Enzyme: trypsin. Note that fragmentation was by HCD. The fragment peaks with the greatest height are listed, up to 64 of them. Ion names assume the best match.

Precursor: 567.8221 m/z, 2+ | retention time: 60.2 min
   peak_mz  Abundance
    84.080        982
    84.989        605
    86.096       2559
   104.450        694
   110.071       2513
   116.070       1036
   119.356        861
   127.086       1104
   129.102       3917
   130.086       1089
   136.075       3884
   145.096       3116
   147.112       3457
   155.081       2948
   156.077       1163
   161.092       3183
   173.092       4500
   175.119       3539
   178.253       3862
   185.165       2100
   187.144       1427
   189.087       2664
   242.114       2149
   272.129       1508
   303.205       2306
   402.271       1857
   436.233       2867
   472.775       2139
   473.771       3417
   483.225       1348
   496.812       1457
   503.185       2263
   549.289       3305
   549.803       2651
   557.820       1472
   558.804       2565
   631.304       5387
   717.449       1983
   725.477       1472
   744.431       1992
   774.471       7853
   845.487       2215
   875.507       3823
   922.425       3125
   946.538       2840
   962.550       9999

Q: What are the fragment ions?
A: 962.550 = y10; 774.471 = y8; 173.092 = b2; 129.102 = y1-H2O; 147.112 = y1; 161.092 = int. TS-CO; 145.096 = a2; 155.081 = b2-H2O; 189.087 = int. TS; 86.096 = imm L/I; 303.205 = y3; 242.114 = b3-H2O; 472.775 = y10-H2O++; 717.449 = y7; 402.271 = y4; 130.086 = y1-NH3; 84.080 = imm K-NH3

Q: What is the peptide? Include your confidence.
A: ATSTGTTIVGVK
Probability: 99%
Close rivals: n/a

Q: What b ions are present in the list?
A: b2.

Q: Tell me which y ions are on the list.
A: y1, y3, y4, y7, y8 and y10.

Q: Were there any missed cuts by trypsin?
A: Zero.